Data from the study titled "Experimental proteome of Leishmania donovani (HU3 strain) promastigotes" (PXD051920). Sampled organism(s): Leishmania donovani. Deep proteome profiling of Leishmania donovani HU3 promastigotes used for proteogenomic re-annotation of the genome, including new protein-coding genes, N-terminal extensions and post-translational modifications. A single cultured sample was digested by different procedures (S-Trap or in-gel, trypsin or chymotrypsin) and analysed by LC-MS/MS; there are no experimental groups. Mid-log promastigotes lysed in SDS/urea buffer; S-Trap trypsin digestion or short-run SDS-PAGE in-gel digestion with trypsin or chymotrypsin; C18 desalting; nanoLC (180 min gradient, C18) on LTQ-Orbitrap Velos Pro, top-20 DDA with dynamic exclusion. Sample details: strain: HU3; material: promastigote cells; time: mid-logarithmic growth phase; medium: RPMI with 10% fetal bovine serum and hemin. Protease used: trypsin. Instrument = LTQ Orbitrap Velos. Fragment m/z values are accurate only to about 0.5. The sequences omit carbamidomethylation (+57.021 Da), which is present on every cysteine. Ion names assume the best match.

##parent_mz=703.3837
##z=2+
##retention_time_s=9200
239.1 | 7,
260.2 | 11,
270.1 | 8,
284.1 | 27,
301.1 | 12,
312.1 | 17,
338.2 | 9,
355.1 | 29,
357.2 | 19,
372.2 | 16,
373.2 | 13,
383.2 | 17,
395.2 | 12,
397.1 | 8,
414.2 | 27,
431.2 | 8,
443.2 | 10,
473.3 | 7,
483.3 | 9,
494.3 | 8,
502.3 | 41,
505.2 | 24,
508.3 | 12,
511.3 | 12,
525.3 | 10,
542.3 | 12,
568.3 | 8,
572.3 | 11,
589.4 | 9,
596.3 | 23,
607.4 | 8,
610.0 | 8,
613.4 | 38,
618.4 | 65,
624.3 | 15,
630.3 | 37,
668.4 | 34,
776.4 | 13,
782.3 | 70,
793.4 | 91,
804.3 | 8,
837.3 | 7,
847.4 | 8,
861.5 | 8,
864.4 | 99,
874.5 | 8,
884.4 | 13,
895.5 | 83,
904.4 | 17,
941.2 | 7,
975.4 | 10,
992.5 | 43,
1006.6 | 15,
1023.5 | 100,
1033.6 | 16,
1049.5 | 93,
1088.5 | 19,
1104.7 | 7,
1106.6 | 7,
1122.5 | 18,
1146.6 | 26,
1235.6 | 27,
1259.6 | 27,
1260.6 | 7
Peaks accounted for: 260.2: y2, 373.2: y3, 502.3: y4, 630.3: y5, 793.4: y6, 864.4: y7, 992.5: y8, 1049.5: y9, 1235.6: y10, 618.4: y10^2+, 357.2: b3, 414.2: b4, 542.3: b5, 613.4: b6, 904.4: b8, 1033.6: b9, 1146.6: b10, 1259.6: b11, 847.4: y7-17, 596.3: b6-17, 525.3: b5-17 or y9^2+, 776.4: b7 or y6-17, 1260.6: b11 iso1
Ranking:
* AVWGQAYQELLK (99%)
Calculated monoisotopic mass: 1404.7402 Da
Mass error: +9.0 ppm
Order not shown by the fragments: A1-V2